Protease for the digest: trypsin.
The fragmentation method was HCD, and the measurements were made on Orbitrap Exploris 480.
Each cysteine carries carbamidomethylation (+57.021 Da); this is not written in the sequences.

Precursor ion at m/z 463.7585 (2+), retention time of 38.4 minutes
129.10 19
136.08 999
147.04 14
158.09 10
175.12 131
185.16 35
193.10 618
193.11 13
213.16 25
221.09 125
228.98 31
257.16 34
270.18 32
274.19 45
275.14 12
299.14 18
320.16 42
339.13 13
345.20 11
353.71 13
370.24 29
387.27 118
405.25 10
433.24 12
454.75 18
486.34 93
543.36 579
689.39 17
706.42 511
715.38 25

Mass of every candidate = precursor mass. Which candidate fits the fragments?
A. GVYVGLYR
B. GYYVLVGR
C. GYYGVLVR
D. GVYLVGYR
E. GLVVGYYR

Answer: C

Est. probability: 99%
Matched peaks:
y1: 175.12
y2: 274.19
y3: 387.27
y4: 486.34
y5: 543.36
y6: 706.42
y6 2+: 353.71
b2: 221.09
y1-NH3: 158.09
y2-NH3: 257.16
y3-NH3: 370.24
y6-NH3: 689.39
y6-NH3 2+: 345.20
a2: 193.10
precursor-H2O 2+: 454.75
int(VL-CO): 185.16
int(VL): 213.16
int(GVL): 270.18
int(YGV): 320.16
int(YGVL): 433.24
Imm-Y: 136.08